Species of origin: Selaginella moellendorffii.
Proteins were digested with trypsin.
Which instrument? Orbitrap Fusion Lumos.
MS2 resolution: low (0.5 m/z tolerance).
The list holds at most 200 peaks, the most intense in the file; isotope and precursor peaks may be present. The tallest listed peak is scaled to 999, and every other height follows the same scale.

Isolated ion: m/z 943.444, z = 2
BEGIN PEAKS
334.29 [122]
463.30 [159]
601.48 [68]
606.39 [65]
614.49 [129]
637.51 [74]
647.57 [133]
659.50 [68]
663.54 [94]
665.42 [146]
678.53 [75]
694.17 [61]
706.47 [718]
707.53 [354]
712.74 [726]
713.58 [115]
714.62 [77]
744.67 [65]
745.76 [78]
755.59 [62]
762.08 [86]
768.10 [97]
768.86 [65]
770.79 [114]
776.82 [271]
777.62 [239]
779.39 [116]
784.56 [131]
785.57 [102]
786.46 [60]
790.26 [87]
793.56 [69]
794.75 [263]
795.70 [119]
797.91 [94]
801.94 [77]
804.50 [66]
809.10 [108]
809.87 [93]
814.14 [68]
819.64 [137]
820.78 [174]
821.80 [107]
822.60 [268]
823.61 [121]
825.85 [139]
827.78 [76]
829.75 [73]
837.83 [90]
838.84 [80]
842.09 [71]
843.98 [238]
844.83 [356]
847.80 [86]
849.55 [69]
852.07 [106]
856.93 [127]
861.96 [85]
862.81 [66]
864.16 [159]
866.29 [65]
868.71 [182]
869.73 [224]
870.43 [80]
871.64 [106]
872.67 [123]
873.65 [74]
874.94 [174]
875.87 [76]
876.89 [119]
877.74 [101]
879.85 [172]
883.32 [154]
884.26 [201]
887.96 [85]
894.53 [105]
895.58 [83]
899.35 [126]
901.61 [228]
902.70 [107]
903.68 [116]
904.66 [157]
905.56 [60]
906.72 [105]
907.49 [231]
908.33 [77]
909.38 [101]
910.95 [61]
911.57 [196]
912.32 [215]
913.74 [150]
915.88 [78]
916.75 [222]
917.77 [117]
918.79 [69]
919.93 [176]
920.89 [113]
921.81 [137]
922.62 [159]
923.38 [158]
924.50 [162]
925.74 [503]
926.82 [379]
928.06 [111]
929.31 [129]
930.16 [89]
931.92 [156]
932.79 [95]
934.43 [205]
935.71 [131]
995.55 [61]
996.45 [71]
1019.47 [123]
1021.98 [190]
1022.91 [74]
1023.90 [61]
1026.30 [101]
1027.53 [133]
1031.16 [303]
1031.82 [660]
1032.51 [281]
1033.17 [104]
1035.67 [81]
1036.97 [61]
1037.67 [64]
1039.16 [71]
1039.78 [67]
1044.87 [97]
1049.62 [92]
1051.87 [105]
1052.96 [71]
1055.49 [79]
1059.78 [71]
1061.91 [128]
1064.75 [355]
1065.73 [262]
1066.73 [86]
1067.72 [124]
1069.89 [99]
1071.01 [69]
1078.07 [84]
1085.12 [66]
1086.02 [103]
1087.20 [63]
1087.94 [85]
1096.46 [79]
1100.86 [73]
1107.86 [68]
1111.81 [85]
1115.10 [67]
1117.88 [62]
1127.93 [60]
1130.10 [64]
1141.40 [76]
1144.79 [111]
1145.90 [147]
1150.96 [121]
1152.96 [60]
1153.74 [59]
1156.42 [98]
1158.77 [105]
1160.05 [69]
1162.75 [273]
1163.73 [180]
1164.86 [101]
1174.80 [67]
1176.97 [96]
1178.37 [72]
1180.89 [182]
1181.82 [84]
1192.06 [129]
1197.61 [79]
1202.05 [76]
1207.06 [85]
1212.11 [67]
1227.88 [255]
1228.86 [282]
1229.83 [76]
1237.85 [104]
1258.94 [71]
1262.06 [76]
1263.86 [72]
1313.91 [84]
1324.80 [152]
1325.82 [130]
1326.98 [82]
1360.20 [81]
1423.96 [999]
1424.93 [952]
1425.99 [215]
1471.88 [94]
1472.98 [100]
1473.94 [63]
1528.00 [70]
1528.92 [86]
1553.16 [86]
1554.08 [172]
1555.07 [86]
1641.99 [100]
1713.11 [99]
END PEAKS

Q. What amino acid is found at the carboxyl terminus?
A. It is arginine (R).

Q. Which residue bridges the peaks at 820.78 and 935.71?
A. Spacing 114.93 -> aspartate (D), residue mass 115.03.

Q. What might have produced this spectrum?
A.
1. FWEPVYEDSM[+15.9949]NLIAR: 99%

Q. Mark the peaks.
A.
820.78,y7
935.71,y8
1064.75,y9
1227.88,y10
1423.96,y12
712.74,y12^2+
334.29,b2
463.30,b3
659.50,b5
822.60,b6
1528.00,b12
804.50,b6-18
821.80,y7 isotope
823.61,b6 isotope
1065.73,y9 isotope
1424.93,y12 isotope

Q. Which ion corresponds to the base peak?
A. The annotation at m/z 1423.96 is y12, which stands for the last 12 residues (PVYEDSMNLIAR), charge 1+.

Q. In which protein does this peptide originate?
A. Citrate synthase (SELMODRAFT_228235, D8RSK2), residues 198 to 212; it is shared, with other genes numbering 1.

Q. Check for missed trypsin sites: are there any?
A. No missed sites.